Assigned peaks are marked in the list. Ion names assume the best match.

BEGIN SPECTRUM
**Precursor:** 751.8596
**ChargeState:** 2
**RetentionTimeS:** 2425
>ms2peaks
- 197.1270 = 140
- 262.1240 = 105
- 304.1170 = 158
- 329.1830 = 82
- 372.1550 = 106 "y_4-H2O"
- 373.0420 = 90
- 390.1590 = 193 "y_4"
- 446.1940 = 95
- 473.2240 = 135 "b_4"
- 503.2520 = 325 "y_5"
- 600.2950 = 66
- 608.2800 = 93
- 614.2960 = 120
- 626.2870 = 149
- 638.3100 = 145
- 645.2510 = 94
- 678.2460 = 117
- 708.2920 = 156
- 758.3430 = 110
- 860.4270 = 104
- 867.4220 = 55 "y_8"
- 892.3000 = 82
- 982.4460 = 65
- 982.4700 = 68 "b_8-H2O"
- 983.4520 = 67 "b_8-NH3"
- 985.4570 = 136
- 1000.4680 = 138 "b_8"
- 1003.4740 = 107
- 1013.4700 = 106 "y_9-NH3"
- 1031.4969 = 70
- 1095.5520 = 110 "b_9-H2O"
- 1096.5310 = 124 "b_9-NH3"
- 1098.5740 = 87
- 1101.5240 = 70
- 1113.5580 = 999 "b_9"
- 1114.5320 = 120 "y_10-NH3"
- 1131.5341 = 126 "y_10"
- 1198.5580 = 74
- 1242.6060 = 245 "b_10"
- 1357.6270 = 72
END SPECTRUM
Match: EIETYHNLLEGGQ (0.99)
Mods: none; Chemical formula: C65H99N17O24; Calculated mass: 1501.7049 Da; Matched intensity: 53%; Bonds covered: 6 of 12; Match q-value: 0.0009; Species: Homo sapiens; Measured neutral mass: 1501.705 Da; Termini: one end was not made by the enzyme; Stretches of unproven order: E1-E3, H6-L8, G11-Q13

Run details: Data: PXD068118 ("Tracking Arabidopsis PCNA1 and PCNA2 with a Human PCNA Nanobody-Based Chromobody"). Organism: Arabidopsis thaliana. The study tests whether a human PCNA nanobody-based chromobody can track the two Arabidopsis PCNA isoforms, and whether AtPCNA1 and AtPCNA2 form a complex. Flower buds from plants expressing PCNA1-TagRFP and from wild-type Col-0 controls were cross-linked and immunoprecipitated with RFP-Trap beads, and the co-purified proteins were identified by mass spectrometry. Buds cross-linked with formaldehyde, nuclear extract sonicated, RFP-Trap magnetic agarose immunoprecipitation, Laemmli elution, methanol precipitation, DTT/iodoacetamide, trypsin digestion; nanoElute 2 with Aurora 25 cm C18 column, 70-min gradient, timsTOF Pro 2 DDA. Recorded for this sample: material: flower buds; treatment: pull-down with RFP-Trap; extract: formaldehyde cross-linked RFP-Trap immunoprecipitate. Protein digestion was performed with trypsin. Recorded on timsTOF Pro 2.